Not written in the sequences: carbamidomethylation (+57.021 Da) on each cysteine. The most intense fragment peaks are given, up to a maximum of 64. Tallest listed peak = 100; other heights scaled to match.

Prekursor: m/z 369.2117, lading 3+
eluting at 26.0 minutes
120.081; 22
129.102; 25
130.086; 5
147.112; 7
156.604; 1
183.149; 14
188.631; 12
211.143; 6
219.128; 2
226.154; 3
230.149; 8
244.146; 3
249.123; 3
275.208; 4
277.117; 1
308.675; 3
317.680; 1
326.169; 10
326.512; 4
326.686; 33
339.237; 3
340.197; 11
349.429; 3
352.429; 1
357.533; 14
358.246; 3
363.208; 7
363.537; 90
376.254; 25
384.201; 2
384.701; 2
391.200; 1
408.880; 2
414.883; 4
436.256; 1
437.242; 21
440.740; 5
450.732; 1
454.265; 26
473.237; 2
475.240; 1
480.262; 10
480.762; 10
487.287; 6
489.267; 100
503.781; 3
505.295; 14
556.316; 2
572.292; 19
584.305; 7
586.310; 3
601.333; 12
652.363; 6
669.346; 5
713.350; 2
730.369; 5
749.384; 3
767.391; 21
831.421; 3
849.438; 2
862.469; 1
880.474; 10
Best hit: KPLDFETKK - very high, 99%
Calculated monoisotopic mass: 1104.6179 Da
Error: -4.2 ppm
Explained intensity: 88%
Backbone bonds with an ion: 8 of 8
Residues the ladder does not order: none
Peak labels:
* 120.081 = F immonium
* 129.102 = y1-H2O+
* 130.086 = y1-NH3+
* 147.112 = y1+
* 183.149 = int(PL-CO)
* 188.631 = y3++
* 211.143 = int(PL)
* 226.154 = b2+
* 230.149 = int(TK)
* 244.146 = y4-H2O++
* 249.123 = int(FE-CO)
* 275.208 = y2+
* 277.117 = int(FE)
* 317.680 = y5-H2O++
* 326.169 = int(PLD)
* 326.512 = y8+++
* 326.686 = y5++
* 339.237 = b3+
* 358.246 = y3-H2O+
* 363.208 = precursor-H2O+++
* 363.537 = precursor-NH3+++
* 376.254 = y3+
* 384.201 = y6++
* 436.256 = b4-H2O+
* 437.242 = b4-NH3+
* 440.740 = y7++
* 454.265 = b4+
* 473.237 = int(PLDF)
* 480.262 = b8++
* 480.762 = b8++ isotope
* 487.287 = y4-H2O+
* 489.267 = y8++
* 505.295 = y4+
* 584.305 = b5-NH3+
* 601.333 = b5+
* 652.363 = y5+
* 713.350 = b6-NH3+
* 730.369 = b6+
* 749.384 = y6-H2O+
* 767.391 = y6+
* 831.421 = b7+
* 862.469 = y7-H2O+
* 880.474 = y7+

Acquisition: The sample was taken from Homo sapiens. Peptides were generated by digestion with trypsin. Fragmentation method: HCD.